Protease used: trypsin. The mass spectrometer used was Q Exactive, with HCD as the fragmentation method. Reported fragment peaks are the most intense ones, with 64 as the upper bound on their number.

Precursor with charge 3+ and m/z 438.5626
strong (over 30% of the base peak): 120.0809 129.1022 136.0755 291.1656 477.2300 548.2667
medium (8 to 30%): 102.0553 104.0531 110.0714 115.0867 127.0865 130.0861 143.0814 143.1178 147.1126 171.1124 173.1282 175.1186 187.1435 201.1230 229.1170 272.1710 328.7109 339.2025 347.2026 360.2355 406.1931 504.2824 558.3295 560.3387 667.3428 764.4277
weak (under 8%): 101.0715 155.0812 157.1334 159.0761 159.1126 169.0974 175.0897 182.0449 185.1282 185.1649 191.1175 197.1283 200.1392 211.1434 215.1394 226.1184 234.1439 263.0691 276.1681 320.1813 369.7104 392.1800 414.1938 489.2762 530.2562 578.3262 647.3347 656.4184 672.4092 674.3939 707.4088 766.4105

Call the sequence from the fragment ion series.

From precursor m/z 438.5626 and charge 3+, the neutral mass comes to 1312.666 Da.

y series, reading in from the C-terminus, initial value water plus a proton (19.018):
y1 147.1126: +128.0948 = K
y2 234.1439: +87.0313 = S
y3 291.1656: +57.0217 = G
y4 406.1931: +115.0275 = D
y5 477.2300: +71.0369 = A
y6 548.2667: +71.0367 = A
y7 647.3347: +99.0680 = V
MH+ exceeds the last y ion by 666.34, corresponding to an unassigned stretch

Beginning at a proton (1.007), read the b ions from the N-terminus:
b2 276.1681: +275.1608 = tentatively F + K, order unknown
b4 504.2824: +228.1143 = tentatively D + L/I, or E + V, order unknown
b5 667.3428: +163.0604 = Y
b6 766.4105: +99.0677 = V

From these steps alone: [gap 275.1608][gap 228.1143]YVAADGSK.

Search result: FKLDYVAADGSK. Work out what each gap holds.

FK weighs 275.163, for the gap of 275.1608.
LD weighs 228.111, for the gap of 228.1143.
Total: 1312.666 Da calculated, 1312.666 Da from the precursor.

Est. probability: 99%
Fragment matches:
115.0867  int(AA-CO)
120.0809  imm. F
129.1022  y1-H2O
130.0861  y1-NH3
136.0755  imm. Y
143.0814  int(AA)
143.1178  int(VA-CO)
147.1126  y1
171.1124  int(VA)
201.1230  int(LD-CO)
229.1170  int(LD)
234.1439  y2
276.1681  b2
291.1656  y3
392.1800  int(LDY)
406.1931  y4
477.2300  y5
504.2824  b4
530.2562  y6-H2O
548.2667  y6
647.3347  y7
667.3428  b5
766.4105  b6